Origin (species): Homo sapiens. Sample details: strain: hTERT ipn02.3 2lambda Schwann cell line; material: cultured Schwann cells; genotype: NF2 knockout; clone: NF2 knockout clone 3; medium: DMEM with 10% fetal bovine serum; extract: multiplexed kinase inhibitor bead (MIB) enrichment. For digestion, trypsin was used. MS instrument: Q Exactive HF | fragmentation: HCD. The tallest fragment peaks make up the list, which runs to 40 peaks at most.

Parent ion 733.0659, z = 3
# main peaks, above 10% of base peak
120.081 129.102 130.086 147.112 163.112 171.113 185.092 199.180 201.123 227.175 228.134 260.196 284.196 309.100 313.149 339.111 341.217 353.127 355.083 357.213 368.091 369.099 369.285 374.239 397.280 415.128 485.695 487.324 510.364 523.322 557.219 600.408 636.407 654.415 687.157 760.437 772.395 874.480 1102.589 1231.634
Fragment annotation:
129.102,y1-H2O
130.086,y1-NH3
147.112,y1
171.113,int(LG)
185.092,int(SP)
199.180,a2
227.175,b2
228.134,int(LN)
260.196,y2
284.196,b3
313.149,int(PSQ)
341.217,int(IIN)
357.213,y3-NH3
369.285,a4
374.239,y3
397.280,b4
487.324,y4
510.364,b5
557.219,int(PSQED)
600.408,y5
636.407,b7-H2O
654.415,b7
760.437,y6
772.395,y13^2
874.480,y7
1102.589,y9
1231.634,y10
Peptide: ILGILGSPSQEDLNC(+57.02)IINLK 99%
Monoisotopic mass: 2196.1824 Da; Precursor error: -3.0 ppm; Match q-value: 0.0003; Source protein: Mitogen-activated protein kinase 1 (MAPK1, P28482); Protein positions: 240-259; Taxon: Homo sapiens; Measured neutral mass: 2196.176 Da; Cleavage: one end was not made by the enzyme